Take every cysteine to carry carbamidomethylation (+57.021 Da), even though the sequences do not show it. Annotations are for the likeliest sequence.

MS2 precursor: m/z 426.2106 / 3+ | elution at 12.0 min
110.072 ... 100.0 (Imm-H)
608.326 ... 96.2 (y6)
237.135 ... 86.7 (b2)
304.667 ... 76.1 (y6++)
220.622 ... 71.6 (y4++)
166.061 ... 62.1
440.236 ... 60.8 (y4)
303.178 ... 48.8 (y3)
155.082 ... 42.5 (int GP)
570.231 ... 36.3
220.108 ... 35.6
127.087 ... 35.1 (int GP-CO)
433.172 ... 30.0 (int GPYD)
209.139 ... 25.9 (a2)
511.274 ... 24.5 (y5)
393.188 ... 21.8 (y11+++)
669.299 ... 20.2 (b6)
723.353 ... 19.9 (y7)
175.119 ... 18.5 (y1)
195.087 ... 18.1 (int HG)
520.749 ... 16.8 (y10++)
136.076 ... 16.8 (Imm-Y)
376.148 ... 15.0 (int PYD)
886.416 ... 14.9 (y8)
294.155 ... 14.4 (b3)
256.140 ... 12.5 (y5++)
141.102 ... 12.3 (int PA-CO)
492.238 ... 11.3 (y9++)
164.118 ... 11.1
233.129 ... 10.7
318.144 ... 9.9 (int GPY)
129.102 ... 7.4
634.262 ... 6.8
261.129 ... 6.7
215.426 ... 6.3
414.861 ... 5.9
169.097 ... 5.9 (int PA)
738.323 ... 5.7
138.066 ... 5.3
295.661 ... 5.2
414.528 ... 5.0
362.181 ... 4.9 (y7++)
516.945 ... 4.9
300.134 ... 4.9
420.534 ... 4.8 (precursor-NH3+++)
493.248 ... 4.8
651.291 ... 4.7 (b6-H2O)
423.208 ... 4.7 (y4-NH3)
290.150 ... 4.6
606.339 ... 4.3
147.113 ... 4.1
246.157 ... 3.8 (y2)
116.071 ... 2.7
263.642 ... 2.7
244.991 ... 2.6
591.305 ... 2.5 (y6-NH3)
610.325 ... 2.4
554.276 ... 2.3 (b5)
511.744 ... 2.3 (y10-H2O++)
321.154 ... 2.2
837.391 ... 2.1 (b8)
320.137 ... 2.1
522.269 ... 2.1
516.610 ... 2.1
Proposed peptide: VHGPYDPAHGAR, 0.99
Theoretical neutral mass: 1275.6109 Da
Share of listed intensity explained: 79%
Bond coverage: 11 of 11
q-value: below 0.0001
Taxon: Frankia alni
Measured neutral mass: 1275.610 Da
Residues whose order the peaks leave open: none

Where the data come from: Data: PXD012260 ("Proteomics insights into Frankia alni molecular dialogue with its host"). The biological source of the sample is Frankia alni ACN14a. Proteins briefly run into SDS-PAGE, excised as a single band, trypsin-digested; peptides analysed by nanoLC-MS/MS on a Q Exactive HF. The sample: strain: ACN14a. Enzymatic digestion was performed using trypsin.